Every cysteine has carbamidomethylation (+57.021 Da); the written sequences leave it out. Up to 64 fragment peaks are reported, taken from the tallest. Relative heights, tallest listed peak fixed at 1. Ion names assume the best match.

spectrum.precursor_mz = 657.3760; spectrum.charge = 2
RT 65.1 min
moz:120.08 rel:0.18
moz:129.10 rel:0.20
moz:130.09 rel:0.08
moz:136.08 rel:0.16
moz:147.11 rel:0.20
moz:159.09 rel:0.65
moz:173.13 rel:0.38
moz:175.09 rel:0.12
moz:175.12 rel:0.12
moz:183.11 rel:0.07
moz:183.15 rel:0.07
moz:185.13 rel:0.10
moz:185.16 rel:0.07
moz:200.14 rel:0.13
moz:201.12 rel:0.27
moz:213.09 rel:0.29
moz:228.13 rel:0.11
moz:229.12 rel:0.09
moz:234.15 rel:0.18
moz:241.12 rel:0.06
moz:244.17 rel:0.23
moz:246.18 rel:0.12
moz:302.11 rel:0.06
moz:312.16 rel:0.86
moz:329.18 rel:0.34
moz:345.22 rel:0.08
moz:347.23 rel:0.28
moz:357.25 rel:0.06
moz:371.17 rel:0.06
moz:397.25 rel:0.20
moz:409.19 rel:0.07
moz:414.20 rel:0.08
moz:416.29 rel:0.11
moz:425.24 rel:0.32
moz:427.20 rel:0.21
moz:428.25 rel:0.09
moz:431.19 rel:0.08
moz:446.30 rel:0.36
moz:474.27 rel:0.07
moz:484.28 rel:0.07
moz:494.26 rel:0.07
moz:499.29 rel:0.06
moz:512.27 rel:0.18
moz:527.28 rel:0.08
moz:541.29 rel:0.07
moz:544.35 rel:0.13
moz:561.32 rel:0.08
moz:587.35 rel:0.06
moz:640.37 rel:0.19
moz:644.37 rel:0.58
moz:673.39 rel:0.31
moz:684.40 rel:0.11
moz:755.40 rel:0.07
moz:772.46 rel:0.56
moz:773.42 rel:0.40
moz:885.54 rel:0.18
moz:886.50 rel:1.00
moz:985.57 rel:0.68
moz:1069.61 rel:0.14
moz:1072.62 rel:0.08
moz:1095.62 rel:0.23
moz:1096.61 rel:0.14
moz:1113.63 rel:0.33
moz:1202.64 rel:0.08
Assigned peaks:
175.12,y1
345.22,y3
474.27,y4
587.35,y5
644.37,y6
773.42,y7
886.50,y8
985.57,y9
1113.63,y10
201.12,b2
329.18,b3
428.25,b4
755.40,y7-H2O
484.28,y9-H2O²⁺
1095.62,y10-H2O
1096.61,y10-NH3
183.11,b2-H2O
312.16,b3-NH3
173.13,a2
200.14,internal QV-CO
228.13,internal QV
Possible identities:
  SIQVLEGLEAVR - 99%
Mods: none
Formula: C57H100N16O19
Explained intensity: 47%
Backbone bonds with an ion: 9 of 11
Residues whose order the peaks leave open: S1-I2, A10-V11

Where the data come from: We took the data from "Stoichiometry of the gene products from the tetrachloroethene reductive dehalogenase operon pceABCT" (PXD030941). The digest was prepared with trypsin. Acquired on Orbitrap Exploris 480.